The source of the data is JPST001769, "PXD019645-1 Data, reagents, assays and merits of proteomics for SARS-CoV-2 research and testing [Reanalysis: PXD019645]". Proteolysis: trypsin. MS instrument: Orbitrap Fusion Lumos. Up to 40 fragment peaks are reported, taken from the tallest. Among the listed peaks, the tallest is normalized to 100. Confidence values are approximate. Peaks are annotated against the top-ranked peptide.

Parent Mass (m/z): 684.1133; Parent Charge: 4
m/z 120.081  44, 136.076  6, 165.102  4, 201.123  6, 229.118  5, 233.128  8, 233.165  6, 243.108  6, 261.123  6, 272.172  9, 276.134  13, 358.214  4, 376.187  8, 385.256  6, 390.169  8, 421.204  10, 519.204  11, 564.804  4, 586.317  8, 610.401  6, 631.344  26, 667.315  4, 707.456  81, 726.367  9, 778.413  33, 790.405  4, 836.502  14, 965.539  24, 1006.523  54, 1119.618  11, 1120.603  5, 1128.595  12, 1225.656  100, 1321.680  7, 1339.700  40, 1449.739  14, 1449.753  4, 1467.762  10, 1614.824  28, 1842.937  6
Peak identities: y2 = 272.172; y3 = 385.256; y5 = 610.401; y6 = 707.456; y7 = 836.502; y8 = 965.539; y9 = 1128.595; y9²⁺ = 564.804; y10 = 1225.656; y11 = 1339.700; y12 = 1467.762; y13 = 1614.824; y15 = 1842.937; b3 = 421.204; b5 = 631.344; b6 = 778.413; b8 = 1006.523; b9 = 1119.618; y11-H2O = 1321.680; y12-H2O = 1449.753; LD-CO internal = 201.123; LD internal = 229.118; PY-CO internal = 233.128; QN internal = 243.108; PY internal = 261.123; FQ internal = 276.134; PIF internal = 358.214; FLD internal = 376.187; PYEE internal = 519.204; imm. F = 120.081; imm. Y = 136.076
Likeliest peptide: KYEPIFLDIFQNPYEEPPKLPR
Estimated probability: 0.99
Modifications: none | Share of listed intensity explained: 91% | Backbone bonds with an ion: 16 of 21 | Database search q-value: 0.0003 | Measured neutral mass: 2732.424 Da